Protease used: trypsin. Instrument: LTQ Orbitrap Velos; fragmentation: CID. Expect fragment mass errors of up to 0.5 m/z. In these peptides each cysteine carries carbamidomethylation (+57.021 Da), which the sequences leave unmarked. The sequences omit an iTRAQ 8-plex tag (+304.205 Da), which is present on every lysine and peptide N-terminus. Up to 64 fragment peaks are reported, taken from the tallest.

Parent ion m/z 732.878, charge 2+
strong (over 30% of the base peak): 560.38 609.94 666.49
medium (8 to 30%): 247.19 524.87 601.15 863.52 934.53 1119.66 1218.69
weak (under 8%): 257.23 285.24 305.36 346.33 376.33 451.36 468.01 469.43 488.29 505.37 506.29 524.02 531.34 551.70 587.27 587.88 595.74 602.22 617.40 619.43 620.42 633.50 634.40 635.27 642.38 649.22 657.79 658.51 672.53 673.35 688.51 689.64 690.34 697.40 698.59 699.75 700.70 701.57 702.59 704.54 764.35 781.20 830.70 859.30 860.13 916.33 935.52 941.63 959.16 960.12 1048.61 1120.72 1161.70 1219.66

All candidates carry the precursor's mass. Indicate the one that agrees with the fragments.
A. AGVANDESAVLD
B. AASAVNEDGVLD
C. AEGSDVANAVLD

C
Count of matched b and y ions: 7 for A, 7 for B and 15 for C.

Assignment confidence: confident
Assignments: b10 1218.69, b9 1119.66, y2 247.19, b6 863.52, b7 934.53, b1 376.33, b10 M+1 1219.66, b5 764.35, y5 531.34, b9 M+1 1120.72, b8 1048.61, b2 505.37, y7 701.57, b7 M+1 935.52